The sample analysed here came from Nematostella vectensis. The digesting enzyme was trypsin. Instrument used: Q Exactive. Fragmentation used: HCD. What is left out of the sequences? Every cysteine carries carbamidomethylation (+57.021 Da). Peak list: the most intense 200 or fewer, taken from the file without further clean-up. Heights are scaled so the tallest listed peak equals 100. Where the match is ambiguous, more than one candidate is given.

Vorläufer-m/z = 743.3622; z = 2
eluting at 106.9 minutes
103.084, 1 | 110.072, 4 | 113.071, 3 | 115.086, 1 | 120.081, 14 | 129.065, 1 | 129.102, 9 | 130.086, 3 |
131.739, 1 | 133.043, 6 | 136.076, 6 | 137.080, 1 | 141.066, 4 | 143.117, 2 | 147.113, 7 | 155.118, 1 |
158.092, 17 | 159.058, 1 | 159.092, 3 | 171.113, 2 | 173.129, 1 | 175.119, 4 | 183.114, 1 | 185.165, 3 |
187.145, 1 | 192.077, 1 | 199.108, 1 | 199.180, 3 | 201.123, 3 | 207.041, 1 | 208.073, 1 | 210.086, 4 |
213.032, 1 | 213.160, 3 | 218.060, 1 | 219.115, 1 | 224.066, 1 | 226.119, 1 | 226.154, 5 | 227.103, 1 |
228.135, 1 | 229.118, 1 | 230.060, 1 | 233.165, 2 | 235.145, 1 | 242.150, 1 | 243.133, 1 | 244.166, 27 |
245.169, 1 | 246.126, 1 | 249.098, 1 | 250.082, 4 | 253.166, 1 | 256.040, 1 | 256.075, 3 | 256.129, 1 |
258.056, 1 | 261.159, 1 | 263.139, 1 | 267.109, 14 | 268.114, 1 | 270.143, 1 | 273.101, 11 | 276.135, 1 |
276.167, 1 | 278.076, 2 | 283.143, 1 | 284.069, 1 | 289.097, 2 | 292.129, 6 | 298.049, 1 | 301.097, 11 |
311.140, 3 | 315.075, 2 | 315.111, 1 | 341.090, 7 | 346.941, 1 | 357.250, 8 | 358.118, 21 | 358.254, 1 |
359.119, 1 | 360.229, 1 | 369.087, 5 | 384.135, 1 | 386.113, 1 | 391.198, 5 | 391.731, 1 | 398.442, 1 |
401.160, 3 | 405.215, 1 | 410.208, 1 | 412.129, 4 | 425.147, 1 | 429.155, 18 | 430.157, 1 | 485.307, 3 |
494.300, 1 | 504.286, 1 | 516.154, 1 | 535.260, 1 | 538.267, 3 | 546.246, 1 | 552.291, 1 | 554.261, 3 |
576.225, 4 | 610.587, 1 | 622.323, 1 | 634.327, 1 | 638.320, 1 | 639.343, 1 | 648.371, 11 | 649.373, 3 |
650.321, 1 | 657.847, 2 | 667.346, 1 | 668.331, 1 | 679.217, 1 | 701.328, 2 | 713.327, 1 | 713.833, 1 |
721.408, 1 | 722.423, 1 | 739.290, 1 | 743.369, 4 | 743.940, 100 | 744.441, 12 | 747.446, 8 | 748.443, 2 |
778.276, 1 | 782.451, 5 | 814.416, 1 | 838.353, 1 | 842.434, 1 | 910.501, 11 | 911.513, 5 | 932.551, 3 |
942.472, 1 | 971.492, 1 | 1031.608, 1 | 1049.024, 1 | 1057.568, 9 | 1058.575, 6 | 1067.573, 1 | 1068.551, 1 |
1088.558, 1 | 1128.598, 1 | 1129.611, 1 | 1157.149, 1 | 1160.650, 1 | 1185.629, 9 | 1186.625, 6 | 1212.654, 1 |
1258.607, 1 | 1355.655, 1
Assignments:
113.071  a1
120.081  immonium F
129.065  internal-GA
129.102  y1-H2O
130.086  y1-NH3
133.043  immonium C(cam)
136.076  immonium Y
137.080  immonium Y isotope
141.066  b1
147.113  y1
218.060  internal-CG
219.115  internal-AF
226.154  y2-H2O
235.145  internal-YV-CO
242.150  internal-QL
244.166  y2
245.169  y2 isotope
263.139  internal-YV
273.101  a2
276.135  internal-GAF
283.143  internal-FY-CO
284.069  b2-NH3
289.097  internal-CGA
292.129  internal-YQ
301.097  b2
311.140  internal-FY
341.090  b3-NH3
357.250  y3
358.118  b3
358.254  y3 isotope
359.119  b3 isotope
391.198  internal-VYQ
401.160  a4
405.215  internal-YQL
410.208  internal-FYV
412.129  b4-NH3
429.155  b4
430.157  b4 isotope
485.307  y4
554.261  internal-YVYQ
576.225  b5
648.371  y5
649.373  y5 isotope
739.290  b6
747.446  y6
748.443  y6 isotope
838.353  b7
910.501  y7
1057.568  y8
1058.575  y8 isotope
1128.598  y9
1129.611  y9 isotope
1185.629  y10
1186.625  y10 isotope
What it could be:
1. [+26.0157]-NCGAFYVYQLPK	highly likely
Modified residues: an acetaldehyde adduct on the N-terminus | Precursor mass error: -1.6 ppm | Matched intensity: 49% | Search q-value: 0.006